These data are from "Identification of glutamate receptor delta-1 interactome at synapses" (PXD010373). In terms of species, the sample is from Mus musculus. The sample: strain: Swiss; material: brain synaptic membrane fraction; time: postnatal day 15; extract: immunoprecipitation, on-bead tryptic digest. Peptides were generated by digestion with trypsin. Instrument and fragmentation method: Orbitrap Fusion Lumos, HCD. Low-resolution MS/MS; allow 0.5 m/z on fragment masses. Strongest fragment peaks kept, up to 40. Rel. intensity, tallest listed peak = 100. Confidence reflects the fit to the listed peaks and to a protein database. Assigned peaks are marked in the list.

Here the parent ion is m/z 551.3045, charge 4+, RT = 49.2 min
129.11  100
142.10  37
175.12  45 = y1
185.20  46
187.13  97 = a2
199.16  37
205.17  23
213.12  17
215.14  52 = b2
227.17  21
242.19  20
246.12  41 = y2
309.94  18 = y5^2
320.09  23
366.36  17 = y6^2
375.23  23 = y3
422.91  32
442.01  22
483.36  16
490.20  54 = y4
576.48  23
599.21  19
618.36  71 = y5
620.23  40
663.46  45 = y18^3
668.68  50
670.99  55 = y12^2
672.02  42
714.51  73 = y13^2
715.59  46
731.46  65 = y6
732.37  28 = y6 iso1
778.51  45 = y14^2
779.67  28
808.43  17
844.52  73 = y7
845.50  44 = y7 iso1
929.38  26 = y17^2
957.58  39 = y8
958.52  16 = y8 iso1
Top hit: LTMGMLKSPNTAILIKDEAR
Confidence: 0.99
Formula: C95H168N26O29S2; Calculated mass: 2201.1912 Da; Cleavages seen: 13 of 19; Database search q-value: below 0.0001; Protein: SRC kinase signaling inhibitor 1 (Srcin1, Q9QWI6); Residues: 286-305; Stretches of unproven order: L1-T2, G4-L6, P9-A12